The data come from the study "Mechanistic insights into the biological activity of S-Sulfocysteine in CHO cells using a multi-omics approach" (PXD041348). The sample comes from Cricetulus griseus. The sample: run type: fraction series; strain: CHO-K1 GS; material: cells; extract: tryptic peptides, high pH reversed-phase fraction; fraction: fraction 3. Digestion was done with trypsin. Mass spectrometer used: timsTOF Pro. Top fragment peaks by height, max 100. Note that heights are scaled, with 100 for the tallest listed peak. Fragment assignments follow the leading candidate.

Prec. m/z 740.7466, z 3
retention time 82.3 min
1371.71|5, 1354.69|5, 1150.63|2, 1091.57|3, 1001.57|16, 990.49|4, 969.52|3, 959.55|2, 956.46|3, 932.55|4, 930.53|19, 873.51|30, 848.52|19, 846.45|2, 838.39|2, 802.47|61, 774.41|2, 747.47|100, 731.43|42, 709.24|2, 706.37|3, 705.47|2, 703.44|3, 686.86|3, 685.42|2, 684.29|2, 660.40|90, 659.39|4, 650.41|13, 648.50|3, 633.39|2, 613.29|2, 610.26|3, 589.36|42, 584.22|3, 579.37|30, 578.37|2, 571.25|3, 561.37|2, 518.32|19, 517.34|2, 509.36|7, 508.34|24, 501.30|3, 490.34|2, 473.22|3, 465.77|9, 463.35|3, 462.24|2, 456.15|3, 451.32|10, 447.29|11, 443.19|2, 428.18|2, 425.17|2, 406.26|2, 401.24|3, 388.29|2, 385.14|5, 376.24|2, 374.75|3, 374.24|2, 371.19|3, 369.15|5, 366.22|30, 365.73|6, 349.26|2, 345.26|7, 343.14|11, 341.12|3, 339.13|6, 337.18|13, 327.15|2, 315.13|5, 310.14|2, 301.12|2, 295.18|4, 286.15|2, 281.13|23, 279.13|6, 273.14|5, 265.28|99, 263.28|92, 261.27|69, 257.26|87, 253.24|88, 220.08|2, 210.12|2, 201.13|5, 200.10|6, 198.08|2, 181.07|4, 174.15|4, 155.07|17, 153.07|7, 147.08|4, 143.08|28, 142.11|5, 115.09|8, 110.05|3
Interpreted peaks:
- 451.32: y1
- 508.34: y2
- 579.37: y3
- 650.41: y4
- 747.47: y5
- 374.24: y5++
- 848.52: y6
- 447.29: b2
- 518.32: b3
- 589.36: b4
- 660.40: b5
- 731.43: b6
- 802.47: b7
- 873.51: b8
- 930.53: b9
- 1001.57: b10
- 561.37: y3-H2O
- 633.39: y4-NH3
- 365.73: y5-NH3++
- 959.55: y7-H2O
- 1354.69: b14-H2O
- 703.44: a6
- 200.10: int AAG
Leading candidate: [TMTpro]-AAAAAAAAGAAGNETPAAGK[TMTpro]
Estimated probability: 99%
Modifications: a TMTpro tag on the N-terminus and a TMTpro tag on K20 | Chemical formula: C82[13C]14H160N24[15N]4O31 | Precursor error: +1.1 ppm | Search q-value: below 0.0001 | From protein: Solute carrier family 12 member 2 isoform X2 (Slc12a2, A0A8C2MVG7) | Residues: 89-108 | Measured neutral mass: 2219.218 Da